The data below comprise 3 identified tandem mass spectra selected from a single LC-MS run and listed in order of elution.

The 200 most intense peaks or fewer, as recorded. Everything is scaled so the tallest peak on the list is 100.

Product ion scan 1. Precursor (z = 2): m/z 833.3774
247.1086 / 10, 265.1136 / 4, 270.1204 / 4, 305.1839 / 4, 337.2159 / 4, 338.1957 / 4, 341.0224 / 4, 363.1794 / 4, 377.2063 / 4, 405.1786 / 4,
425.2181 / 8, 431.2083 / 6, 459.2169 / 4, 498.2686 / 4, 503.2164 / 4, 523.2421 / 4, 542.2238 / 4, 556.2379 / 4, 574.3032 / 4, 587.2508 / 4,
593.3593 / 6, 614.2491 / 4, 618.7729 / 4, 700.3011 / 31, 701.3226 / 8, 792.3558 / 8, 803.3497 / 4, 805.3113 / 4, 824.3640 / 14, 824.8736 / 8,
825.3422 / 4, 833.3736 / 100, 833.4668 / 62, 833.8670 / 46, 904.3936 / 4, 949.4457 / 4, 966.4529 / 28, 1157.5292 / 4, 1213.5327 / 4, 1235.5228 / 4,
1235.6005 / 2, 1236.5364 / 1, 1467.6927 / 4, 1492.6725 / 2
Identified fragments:
425.22	y3
701.32	y5
966.45	y8
1235.52	y11
431.21	b3
700.30	b6
247.11	a2
824.36	prec-H2O 2+
833.37	prec 2+
405.18	AGFE internal
1236.54	y11 iso1
Candidate: [Gln->pyro-Glu]-QYRPGDHAGFEYSR 0.85
Modifications: cyclisation to pyroglutamate on the N-terminus

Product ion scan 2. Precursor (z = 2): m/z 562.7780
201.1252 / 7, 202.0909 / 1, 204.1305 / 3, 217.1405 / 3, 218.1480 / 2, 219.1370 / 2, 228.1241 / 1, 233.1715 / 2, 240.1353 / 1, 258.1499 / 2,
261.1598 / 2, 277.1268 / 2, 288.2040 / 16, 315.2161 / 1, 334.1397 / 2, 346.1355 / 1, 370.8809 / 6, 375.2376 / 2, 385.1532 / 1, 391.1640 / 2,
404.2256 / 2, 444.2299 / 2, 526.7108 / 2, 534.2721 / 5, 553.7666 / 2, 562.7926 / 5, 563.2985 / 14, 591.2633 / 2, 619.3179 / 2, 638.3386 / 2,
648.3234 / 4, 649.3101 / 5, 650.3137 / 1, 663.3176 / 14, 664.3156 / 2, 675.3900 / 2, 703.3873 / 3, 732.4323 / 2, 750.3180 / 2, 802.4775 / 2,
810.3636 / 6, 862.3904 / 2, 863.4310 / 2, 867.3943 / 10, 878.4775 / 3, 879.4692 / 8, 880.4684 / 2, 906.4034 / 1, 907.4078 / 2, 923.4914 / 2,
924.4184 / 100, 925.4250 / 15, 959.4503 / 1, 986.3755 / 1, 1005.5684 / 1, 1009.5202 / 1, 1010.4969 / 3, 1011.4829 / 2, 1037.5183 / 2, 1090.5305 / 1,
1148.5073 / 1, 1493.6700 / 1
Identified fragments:
288.20	y2
534.27	y4
663.32	y5
867.39	y7
924.42	y8
1037.52	y9
201.13	b2
258.15	b3
906.40	y8-H2O
907.41	y8-NH3
240.14	b3-H2O
444.23	b5-H2O
553.77	prec-H2O 2+
334.14	GFE internal
391.16	GGFE internal
664.32	y5 iso1
925.43	y8 iso1
Candidate: SLGGFEMDLR 0.99
Modifications: none

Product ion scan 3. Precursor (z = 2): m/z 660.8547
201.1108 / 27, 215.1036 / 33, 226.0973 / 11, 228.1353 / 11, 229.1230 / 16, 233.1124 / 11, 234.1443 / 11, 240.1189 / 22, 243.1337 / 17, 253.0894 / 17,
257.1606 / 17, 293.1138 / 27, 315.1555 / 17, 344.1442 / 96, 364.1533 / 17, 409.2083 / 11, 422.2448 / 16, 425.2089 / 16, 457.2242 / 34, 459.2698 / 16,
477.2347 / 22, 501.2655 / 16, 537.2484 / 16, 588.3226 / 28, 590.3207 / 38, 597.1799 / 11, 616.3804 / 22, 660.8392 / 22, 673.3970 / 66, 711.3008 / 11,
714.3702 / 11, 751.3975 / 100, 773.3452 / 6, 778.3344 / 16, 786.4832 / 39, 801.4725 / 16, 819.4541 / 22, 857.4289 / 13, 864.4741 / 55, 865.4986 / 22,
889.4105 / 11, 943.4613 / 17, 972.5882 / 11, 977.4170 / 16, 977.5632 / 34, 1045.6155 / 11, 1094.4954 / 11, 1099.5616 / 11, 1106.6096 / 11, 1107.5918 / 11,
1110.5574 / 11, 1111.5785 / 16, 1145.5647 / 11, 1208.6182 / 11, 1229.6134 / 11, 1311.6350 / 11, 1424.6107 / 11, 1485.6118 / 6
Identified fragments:
588.32	y5
751.40	y6
864.47	y7
977.56	y8
1106.61	y9
215.10	b2
344.14	b3
457.22	b4
257.16	y2-H2O
477.23	LYEA internal
Candidate: DVELLYEALQK 0.90
Modifications: none

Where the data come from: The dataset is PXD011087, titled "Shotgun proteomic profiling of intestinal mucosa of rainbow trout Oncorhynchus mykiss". The specimen is from Oncorhynchus mykiss. The sample: material: posterior intestinal mucosa; treatment: Yersinia ruckeri biotype 2 (A7959-11) bath exposure; time: 3 days post exposure; extract: FASP tryptic digest. Cleaved with trypsin. The mass spectrometer used for acquisition was TripleTOF 5600.